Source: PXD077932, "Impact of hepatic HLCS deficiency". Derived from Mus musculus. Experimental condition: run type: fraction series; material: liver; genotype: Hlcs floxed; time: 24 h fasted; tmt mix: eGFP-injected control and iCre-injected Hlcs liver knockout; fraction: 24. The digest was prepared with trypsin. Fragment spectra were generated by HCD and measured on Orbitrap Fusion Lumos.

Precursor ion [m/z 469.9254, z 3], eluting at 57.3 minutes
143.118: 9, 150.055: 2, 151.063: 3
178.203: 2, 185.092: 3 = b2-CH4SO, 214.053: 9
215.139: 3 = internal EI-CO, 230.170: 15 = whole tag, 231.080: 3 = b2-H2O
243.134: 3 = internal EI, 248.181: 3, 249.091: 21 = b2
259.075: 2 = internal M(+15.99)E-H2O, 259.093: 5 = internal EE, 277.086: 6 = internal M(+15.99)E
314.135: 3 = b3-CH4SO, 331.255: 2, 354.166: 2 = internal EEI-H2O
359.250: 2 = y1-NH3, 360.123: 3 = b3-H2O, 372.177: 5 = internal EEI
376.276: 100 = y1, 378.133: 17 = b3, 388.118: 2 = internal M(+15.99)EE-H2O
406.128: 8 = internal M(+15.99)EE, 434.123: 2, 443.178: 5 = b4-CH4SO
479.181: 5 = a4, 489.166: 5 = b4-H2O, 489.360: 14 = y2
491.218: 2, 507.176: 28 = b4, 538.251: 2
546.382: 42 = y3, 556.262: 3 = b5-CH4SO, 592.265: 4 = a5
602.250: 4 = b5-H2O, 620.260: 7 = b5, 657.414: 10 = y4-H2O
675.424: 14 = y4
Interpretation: TM(+15.99)EEILEGLK(+229.16)
Assignment confidence: 99%
PTMs: oxidation on M2 and a TMT 6/10/11-plex tag on K10
Elemental formula: C58[13C]4H107N12[15N]O21S
Precursor error: +1.0 ppm
Matched intensity: 91%
Bond coverage: 8 of 9
Protein: Serine protease inhibitor A3K (Serpina3k, P07759)
Position in protein: 94-103
Measured neutral mass: 1406.754 Da